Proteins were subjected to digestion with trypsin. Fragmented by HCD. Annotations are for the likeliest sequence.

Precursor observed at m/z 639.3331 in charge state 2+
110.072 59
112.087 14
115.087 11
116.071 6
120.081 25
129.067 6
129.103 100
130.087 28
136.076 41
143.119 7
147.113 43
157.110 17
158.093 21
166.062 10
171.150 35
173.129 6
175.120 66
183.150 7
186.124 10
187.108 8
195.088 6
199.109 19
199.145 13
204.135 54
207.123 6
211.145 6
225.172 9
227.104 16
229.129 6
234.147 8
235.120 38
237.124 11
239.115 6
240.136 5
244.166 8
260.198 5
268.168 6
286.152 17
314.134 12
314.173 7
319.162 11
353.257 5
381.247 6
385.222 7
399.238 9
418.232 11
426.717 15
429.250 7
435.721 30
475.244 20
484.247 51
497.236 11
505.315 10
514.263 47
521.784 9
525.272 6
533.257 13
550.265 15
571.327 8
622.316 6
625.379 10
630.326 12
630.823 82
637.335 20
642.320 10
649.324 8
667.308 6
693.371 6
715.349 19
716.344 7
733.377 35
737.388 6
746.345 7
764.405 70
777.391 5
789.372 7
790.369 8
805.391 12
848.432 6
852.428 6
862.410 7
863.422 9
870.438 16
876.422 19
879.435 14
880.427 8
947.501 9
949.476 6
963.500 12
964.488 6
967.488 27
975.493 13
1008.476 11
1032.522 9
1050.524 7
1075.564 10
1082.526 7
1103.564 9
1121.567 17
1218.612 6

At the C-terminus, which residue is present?
Arginine, i.e. R.

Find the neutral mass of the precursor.
Computed: 1276.652 Da. Method: (m/z − 1.00728) × 2.

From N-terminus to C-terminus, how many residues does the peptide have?
Residues: 12.

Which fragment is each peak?
175.120 is y1 | 693.371 is y7 | 764.405 is y8 | 879.435 is y9 | 1008.476 is y10 | 1121.567 is y11 | 399.238 is b3 | 514.263 is b4 | 642.320 is b6 | 805.391 is b7 | 876.422 is b8 | 975.493 is b9 | 1032.522 is b10 | 1103.564 is b11 | 157.110 is y1-H2O | 158.093 is y1-NH3 | 229.129 is y2-NH3 | 286.152 is y3-NH3 | 385.222 is y4-NH3 | 862.410 is y9-NH3 | 497.236 is b4-NH3 | 777.391 is a7 | 848.432 is a8 | 947.501 is a9 | 1075.564 is a11 | 630.326 is precursor-H2O²⁺ | 630.823 is precursor-NH3²⁺ | 112.087 is Imm-R-NH3 | 136.076 is Imm-Y

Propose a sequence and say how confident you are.
  RLEDAGYAVGAR [secure]

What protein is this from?
Trafficking protein particle complex subunit (CAMPLR22A2D_LOCUS2146, A0A9R1ES79), residues 54 to 65 (other genes whose proteins hold it: 5).